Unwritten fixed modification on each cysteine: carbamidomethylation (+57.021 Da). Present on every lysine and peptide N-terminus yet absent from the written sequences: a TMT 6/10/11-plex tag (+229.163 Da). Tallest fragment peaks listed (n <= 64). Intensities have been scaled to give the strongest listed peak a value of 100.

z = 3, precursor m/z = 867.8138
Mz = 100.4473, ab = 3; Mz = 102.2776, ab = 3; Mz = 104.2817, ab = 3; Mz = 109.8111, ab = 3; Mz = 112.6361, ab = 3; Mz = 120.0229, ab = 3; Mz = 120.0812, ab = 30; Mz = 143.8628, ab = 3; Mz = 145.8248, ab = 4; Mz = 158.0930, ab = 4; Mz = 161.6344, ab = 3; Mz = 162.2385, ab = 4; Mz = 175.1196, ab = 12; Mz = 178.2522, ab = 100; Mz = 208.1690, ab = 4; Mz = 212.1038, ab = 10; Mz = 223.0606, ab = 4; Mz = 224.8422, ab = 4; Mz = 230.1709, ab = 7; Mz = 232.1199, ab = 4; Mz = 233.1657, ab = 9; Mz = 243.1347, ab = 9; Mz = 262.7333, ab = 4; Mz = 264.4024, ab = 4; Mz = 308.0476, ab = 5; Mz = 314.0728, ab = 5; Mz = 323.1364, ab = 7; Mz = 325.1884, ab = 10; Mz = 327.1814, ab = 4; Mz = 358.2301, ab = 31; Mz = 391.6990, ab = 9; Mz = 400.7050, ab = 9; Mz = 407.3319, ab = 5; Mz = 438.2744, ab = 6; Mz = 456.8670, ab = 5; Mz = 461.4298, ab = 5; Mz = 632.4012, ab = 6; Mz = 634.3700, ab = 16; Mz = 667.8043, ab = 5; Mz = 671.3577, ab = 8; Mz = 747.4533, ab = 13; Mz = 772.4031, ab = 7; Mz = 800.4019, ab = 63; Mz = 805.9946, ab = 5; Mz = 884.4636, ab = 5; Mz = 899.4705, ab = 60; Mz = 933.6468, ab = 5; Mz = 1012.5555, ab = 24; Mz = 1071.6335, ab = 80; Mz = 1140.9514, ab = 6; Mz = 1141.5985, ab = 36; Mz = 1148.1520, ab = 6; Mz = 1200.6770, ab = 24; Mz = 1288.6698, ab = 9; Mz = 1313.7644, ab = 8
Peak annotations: 175.1196: y1 +R | 634.3700: y5 | 747.4533: y6 +L | 1071.6335: y9 +PNL | 1200.6770: y10 +E | 1313.7644: y11 +I | 358.2301: b1 +Q | 671.3577: b4 +PES | 800.4019: b5 +E | 899.4705: b6 +V | 1012.5555: b7 +L | 1141.5985: b8 +E | 1288.6698: b9 +F | 158.0930: y1-17 | 772.4031: a5 | 212.1038: internal PN | 243.1347: internal LE | 325.1884: internal PNL | 438.2744: internal PNLL | 120.0812: F immonium | 230.1709: whole tag
First choice: QPESEVLEFIEPNLLFQALR
Estimated probability: 99%
Mods: only the fixed ones
Molecular formula: C117[13C]4H190N27[15N]O35
Calculated monoisotopic mass: 2600.4053 Da
Bonds covered: 12 of 19
From protein: Uncharacterized protein (Dhaf_0377, B8G1S1)
Protein positions: 72-91
Taxon: Desulfitobacterium hafniense
Measured neutral mass: 2600.420 Da
Order not fixed by the main ion series: P2-S4, P12-L14, F16-L19

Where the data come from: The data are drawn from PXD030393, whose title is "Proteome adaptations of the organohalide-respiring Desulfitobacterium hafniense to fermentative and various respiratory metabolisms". The specimen is from Desulfitobacterium hafniense DCB-2. Conditions of this sample: strain: DCB-2; material: cells; extract: OFF-Gel peptide fraction; fraction: 01. Protein digestion was performed with trypsin. Fragment spectra were generated by HCD and measured on Orbitrap Fusion Lumos.